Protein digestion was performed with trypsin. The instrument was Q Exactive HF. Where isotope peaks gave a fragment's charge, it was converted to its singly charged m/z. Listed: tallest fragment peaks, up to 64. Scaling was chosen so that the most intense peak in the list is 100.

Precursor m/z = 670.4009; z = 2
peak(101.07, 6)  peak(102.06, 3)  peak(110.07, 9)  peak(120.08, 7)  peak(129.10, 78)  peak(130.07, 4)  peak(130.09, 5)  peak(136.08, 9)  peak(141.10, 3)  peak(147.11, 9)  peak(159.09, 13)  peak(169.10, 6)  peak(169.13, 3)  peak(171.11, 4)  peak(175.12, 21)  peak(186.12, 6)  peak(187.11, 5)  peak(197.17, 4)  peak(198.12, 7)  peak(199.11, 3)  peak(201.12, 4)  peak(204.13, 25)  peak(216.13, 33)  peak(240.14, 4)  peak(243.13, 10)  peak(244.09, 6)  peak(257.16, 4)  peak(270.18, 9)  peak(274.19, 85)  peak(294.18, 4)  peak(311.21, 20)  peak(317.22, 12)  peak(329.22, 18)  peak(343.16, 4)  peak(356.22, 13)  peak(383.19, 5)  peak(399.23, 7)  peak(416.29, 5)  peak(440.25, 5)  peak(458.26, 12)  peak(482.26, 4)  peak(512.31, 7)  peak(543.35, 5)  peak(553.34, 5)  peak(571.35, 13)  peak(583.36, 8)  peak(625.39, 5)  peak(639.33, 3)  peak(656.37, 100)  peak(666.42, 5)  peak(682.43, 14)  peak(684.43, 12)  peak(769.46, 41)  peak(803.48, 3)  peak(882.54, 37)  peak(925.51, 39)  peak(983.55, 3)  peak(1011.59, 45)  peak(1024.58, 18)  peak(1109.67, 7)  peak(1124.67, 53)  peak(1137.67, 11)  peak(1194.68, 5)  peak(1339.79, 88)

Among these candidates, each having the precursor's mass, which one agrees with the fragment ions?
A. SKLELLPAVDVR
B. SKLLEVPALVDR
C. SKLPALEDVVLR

Candidate A. Tally of matched b and y ions: 12 for A, 7 for B and 5 for C.

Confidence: 99%
Annotated peaks: 102.06 [immonium E]; 141.10 [int. PA-CO]; 169.10 [int. PA]; 171.11 [int. AV]; 175.12 [y1]; 198.12 [b2-H2O]; 199.11 [b2-NH3]; 216.13 [b2]; 243.13 [int. LE]; 257.16 [y2-NH3]; 274.19 [y2]; 311.21 [b3-H2O]; 329.22 [b3]; 356.22 [int. LEL]; 383.19 [int. PAVD]; 440.25 [b4-H2O]; 458.26 [b4]; 482.26 [int. PAVDV]; 543.35 [a5]; 553.34 [b5-H2O]; 571.35 [b5]; 656.37 [y6]; 666.42 [b6-H2O]; 684.43 [b6]; 769.46 [y7]; 882.54 [y8]; 1011.59 [y9]; 1124.67 [y10]; 1339.79 [prec]